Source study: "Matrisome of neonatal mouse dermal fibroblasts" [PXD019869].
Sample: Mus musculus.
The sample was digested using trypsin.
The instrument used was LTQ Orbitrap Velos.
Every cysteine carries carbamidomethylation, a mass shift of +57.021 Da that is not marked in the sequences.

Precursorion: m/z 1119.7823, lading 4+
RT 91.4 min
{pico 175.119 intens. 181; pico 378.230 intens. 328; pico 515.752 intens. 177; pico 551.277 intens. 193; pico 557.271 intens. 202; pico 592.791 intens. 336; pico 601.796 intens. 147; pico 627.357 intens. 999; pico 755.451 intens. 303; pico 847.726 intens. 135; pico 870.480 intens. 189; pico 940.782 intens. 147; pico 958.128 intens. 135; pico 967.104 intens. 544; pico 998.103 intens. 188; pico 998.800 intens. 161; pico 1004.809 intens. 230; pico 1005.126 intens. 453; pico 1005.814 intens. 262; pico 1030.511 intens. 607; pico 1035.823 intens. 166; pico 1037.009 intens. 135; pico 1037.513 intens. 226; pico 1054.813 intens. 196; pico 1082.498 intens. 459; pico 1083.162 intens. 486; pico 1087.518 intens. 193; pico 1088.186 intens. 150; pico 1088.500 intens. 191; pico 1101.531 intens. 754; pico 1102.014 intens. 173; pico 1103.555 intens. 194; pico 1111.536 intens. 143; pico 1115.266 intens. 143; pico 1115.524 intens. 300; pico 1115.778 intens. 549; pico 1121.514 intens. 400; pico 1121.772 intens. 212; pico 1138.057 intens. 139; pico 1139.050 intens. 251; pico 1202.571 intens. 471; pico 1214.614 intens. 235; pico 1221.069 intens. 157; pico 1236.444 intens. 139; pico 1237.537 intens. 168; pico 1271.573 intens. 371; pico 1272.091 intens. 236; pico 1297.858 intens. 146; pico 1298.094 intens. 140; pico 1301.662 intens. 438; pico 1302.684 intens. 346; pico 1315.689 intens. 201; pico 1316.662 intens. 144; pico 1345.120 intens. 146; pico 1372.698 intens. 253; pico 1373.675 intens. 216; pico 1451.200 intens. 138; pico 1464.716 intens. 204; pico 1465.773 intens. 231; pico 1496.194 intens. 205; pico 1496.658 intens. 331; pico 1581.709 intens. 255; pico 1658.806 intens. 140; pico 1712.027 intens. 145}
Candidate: ALCDRDVTVTAIGIGDMFHETHESENLYSIACDKPQQVR 90%
Mods: only the fixed ones; Elemental formula: C189H299N55O65S3; Intensity explained: 54%; Bond coverage: 18 of 38; Protein match: Collagen alpha-2(VI) chain (Col6a2, Q02788); Position in protein: 761-799; Protein's organism: Mus musculus; Neutral mass: 4475.100 Da; Residues the ladder does not order: A1-V9, T10-A11, G15-F18, H22-N26, A31-C32, P35-V38
Annotation:
  175.119 y1
  378.230 y6^2
  515.752 b9^2
  551.277 y9^2
  557.271 b10-18^2
  592.791 b11-18^2
  601.796 b11^2
  627.357 y5
  755.451 y6
  847.726 y21^3
  870.480 y7
  967.104 b26^3
  1004.809 b27^3
  1030.511 b9
  1037.009 b19^2
  1037.513 b19^2 M+1
  1087.518 y18^2
  1088.186 b29^3
  1101.531 y9
  1115.266 parent-18^4
  1115.524 parent-17^4
  1115.778 parent-17^4 M+1
  1138.057 y19^2
  1202.571 b11
  1214.614 y10
  1301.662 y11
  1315.689 b12
  1372.698 b13
  1464.716 y12
  1496.194 y25^2